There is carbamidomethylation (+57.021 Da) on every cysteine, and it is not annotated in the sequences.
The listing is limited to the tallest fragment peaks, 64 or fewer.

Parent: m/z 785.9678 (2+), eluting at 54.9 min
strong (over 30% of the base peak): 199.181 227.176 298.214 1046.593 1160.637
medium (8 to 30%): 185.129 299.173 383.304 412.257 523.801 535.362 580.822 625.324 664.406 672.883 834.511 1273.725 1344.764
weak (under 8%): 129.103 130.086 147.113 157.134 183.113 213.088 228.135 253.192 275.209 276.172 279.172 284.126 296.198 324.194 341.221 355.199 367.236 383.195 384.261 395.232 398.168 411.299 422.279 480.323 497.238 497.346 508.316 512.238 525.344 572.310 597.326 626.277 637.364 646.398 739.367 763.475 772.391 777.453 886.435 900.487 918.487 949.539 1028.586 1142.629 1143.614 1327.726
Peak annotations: 1046.593 = y9, 298.214 = b3, 227.176 = b2, 1160.637 = y10, 199.181 = a2, 1344.764 = y12, 523.801 = y9 2+, 1273.725 = y11, 412.257 = internal-LALN, 834.511 = y7, 299.173 = internal-ALN, 185.129 = internal-LA, 580.822 = y10 2+, 664.406 = y5, 383.304 = a4, 535.362 = y4, 625.324 = internal-PDAVEL, 672.883 = y12 2+, 157.134 = internal-LA-CO, 228.135 = internal-LN, 129.103 = y1-H2O, 411.299 = b4, 949.539 = y8, 422.279 = y3, 525.344 = b5, 512.238 = internal-PDAVE, 1143.614 = y10-NH3, 383.195 = internal-PDAV, 763.475 = y6, 275.209 = y2, 284.126 = internal-PDA, 276.172 = internal-FK, 637.364 = y11 2+, 508.316 = b5-NH3, 147.113 = y1, 777.453 = precursor-NH3 2+, 1028.586 = y9-H2O, 572.310 = y10-NH3 2+, 497.346 = a5, 1142.629 = y10-H2O, 213.088 = internal-PD, 1327.726 = y12-NH3, 646.398 = y5-H2O, 130.086 = y1-NH3, 398.168 = internal-NPDA
Best hit: LLALNPDAVELFKK, probability 99%
Backbone bonds with an ion: 12 of 13 | From protein: Ubiquitin-associated domain-containing protein 1 (UBAC1, Q9BSL1) | Protein positions: 166-179 | Measured neutral mass: 1569.921 Da

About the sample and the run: The sample analysed here came from Homo sapiens. Cleavage enzyme: trypsin. Fragmentation type: HCD.